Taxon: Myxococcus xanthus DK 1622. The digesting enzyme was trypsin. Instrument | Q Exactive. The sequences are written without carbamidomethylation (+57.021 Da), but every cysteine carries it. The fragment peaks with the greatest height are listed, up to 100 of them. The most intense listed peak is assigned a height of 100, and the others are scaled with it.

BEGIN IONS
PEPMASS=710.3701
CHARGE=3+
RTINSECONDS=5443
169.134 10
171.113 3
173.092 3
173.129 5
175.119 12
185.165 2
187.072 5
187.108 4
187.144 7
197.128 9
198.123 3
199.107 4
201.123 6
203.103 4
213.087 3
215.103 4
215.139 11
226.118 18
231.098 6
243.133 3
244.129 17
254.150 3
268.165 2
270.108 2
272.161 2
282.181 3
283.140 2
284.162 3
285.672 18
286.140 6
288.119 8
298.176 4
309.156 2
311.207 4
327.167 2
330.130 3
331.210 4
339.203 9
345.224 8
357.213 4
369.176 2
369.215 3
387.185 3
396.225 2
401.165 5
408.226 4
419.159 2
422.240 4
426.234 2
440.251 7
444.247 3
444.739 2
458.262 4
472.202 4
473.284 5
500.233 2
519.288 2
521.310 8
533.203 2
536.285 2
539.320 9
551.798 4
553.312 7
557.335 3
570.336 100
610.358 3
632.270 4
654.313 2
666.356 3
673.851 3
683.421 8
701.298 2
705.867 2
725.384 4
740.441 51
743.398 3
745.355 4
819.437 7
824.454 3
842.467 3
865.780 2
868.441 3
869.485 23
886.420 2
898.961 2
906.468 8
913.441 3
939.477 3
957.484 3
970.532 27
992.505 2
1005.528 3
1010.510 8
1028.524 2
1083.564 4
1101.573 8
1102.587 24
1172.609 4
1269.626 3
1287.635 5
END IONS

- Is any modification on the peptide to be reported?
  No modifications to list.

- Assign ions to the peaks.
  y(1) 175.119; y(3) 345.224; y(4) 473.284; y(5) 570.336; y(5)(2+) 285.672; y(6) 683.421; y(7) 740.441; y(8) 869.485; y(9) 970.532; y(10) 1101.573; y(11) 1172.609; y(12) 1287.635; b(3) 244.129; b(4) 357.213; b(5) 458.262; b(6) 557.335; b(8) 743.398; b(9) 842.467; b(10) 957.484; b(11) 1028.524; y(5)-NH3 553.312; y(10)-H2O 1083.564; y(12)-H2O 1269.626; b(3)-H2O 226.118; b(4)-H2O 339.203; b(5)-H2O 440.251; b(6)-H2O 539.320; b(7)-H2O 610.358; b(8)-H2O 725.384; b(9)-H2O 824.454; b(10)-H2O 939.477; b(11)-H2O 1010.510; int. VA 171.113; int. AT 173.092; int. TV-CO 173.129; int. AD 187.072; int. DV-CO 187.108; int. TL-CO 187.144; int. TL-H2O 197.128; int. TV 201.123; int. TE-CO 203.103; int. TE-H2O 213.087; int. DV 215.103; int. TL 215.139; int. TE 231.098; int. TVA-H2O 254.150; int. GLP 268.165; int. TEG-H2O 270.108; int. TVA 272.161; int. PQG 283.140; int. VAD 286.140; int. TEG 288.119; int. DVD 330.130; int. TVAD 387.185; int. GLPQ 396.225; int. ADVD 401.165; int. DAMT 419.159

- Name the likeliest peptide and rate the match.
  1. AATLTVADVDAMTEGLPQGLR (99%)

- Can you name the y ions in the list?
  y1, y3, y4, y5, y6, y7, y8, y9, y10, y11 and y12.

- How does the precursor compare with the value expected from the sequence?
  Error in ppm: +2.4 (calculated m/z 710.3684).